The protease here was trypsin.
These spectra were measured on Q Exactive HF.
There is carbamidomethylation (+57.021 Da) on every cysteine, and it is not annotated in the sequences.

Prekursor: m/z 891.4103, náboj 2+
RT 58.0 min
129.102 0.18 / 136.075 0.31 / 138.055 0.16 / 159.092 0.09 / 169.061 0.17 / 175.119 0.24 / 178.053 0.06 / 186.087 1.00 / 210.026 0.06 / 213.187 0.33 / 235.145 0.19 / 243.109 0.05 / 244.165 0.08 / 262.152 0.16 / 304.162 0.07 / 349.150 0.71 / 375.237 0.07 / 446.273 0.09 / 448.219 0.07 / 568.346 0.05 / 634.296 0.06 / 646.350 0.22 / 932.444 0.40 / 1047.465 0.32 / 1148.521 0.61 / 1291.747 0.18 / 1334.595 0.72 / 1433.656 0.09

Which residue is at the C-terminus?
Arginine [R].

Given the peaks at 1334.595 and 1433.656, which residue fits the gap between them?
A difference of 99.061 is observed; it matches valine (V), residue mass 99.068.

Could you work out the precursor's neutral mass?
Computed: 1780.806 Da. Method: (m/z − 1.00728) × 2.

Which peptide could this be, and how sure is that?
GQYVWTDGNDAEAISR
ID confidence: confident, 99%
Alternative assignments: none close

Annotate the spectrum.
b2 (186.087) | y12 (1334.595) | b3 (349.150) | y11 (1148.521) | y9 (932.444) | y10 (1047.465) | imm Y (136.075) | y1 (175.119) | y6 (646.350) | b2-NH3 (169.061) | y2 (262.152) | y4 (446.273) | imm W (159.092) | y13 (1433.656) | b4 (448.219) | y3 (375.237) | b5 (634.296)

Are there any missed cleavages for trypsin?
No.

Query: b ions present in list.
b2, b3, b4 and b5.